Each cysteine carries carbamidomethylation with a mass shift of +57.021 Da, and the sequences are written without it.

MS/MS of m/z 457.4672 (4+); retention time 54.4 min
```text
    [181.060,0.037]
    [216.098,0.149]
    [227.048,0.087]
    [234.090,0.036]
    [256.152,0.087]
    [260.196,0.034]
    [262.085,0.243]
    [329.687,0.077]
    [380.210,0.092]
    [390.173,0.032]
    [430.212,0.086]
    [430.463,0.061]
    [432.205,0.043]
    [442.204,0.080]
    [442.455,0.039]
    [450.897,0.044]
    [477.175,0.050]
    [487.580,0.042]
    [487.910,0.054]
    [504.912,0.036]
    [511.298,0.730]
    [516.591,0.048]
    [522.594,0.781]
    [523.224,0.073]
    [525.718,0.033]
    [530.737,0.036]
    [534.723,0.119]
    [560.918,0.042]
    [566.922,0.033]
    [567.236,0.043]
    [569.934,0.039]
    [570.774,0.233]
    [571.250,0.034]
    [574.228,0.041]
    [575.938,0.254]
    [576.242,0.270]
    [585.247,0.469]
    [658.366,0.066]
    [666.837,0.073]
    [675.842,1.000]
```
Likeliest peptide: TCSQPLHEDTFGGHLK (99%)
PTMs: only the fixed ones | Elemental formula: C78H119N23O26S | Theoretical neutral mass: 1825.8417 Da | Precursor error: -1.1 ppm | Share of listed intensity explained: 86% | Bond coverage: 10 of 15 | Protein match: Protein unc-79 homolog (Unc79, Q0KK59) | Protein positions: 2308-2323 | Species: Mus musculus | Neutral mass: 1825.840 Da | Order taken from the database: S3-Q4, H7-D9, G12-H14
Matched peaks: 260.196 y2 +LK | 511.298 y5 +GGH | 256.152 y5(2+) | 658.366 y6 +F | 329.687 y6(2+) | 380.210 y7(2+) +T | 570.774 y10(2+) +HED | 675.842 y12(2+) +PL | 450.897 y12(3+) | 522.594 y14(3+) +SQ | 575.938 y15(3+) +C | 432.205 y15(4+) | 262.085 b2 +TC | 477.175 b4 +SQ | 574.228 b5 +P | 534.723 b9(2+) | 585.247 b10(2+) +T | 523.224 b14(3+) | 560.918 b15(3+) +L | 666.837 y12-H2O(2+) | 525.718 b9-H2O(2+) | 576.242 b10-H2O(2+) | 234.090 a2 | 216.098 int. SQ

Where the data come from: Species: Mus musculus. Recorded for this sample: material: hippocampal synaptosomes; treatment: DSSO cross-linking. Cleavage enzyme: trypsin. Fragmentation by CID; spectra measured on LTQ Orbitrap.